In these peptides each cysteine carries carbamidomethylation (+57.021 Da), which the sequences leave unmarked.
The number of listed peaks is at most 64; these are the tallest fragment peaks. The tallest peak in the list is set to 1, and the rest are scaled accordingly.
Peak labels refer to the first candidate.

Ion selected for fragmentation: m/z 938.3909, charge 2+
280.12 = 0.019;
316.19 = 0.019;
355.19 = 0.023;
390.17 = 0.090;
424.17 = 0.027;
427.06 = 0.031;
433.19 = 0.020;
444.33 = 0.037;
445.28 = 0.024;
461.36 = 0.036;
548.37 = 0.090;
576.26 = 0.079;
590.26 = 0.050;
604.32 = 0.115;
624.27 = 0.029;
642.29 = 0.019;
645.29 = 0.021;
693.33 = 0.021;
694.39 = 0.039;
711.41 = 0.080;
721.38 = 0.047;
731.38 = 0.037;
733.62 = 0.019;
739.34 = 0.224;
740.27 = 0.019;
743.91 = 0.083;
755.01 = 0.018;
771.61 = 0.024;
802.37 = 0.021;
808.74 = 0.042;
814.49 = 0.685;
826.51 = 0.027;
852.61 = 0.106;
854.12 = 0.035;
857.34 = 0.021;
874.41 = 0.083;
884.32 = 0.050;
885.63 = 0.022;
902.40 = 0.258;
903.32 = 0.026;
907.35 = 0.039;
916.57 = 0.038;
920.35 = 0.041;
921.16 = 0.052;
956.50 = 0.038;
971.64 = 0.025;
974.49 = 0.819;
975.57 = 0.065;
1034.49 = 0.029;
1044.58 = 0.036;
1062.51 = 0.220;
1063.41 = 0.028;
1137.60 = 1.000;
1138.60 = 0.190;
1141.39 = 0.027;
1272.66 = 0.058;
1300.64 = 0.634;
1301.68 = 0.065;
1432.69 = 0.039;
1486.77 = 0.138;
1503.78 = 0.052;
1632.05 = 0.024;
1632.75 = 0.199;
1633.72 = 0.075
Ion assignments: 1137.60 = y9, 974.49 = y8, 814.49 = y7, 1300.64 = y10, 902.40 = b6, 739.34 = b5, 1062.51 = b7, 1632.75 = b12, 1138.60 = y9 13C, 1486.77 = y11, 604.32 = y5, 548.37 = a4, 390.17 = b3, 743.91 = y11^2+, 874.41 = a6, 711.41 = a5, 576.26 = b4, 1633.72 = b12 13C, 1301.68 = y10 13C, 975.57 = y8 13C, 1272.66 = b9, 1503.78 = b11, 884.32 = b6-H2O, 721.38 = b5-H2O, 1432.69 = b10, 956.50 = y8-H2O, 444.33 = y4, 1034.49 = a7, 1063.41 = b7 13C, 1141.39 = b8-H2O, 903.32 = b6 13C, 355.19 = y3-H2O, 740.27 = b5 13C
Best match: MEEWYYCPLCAEPK
How sure: 0.99
PTMs: only the fixed ones | Share of listed intensity explained: 85% | From protein: Uncharacterized protein (Tb04.1H19.670, Q584F4) | Protein positions: 51-64 | Species: Trypanosoma brucei | Neutral mass: 1874.767 Da | Residues whose order the peaks leave open: M1-E3, P8-L9, P13-K14

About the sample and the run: The sample was obtained from Trypanosoma brucei brucei TREU927. Recorded for this sample: strain: TREU927; material: affinity-purified mitoribosomal small subunit assembly intermediate. enzyme=trypsin. Instrument of acquisition: LTQ Orbitrap Elite. The fragment scans are low resolution (about ±0.5 m/z).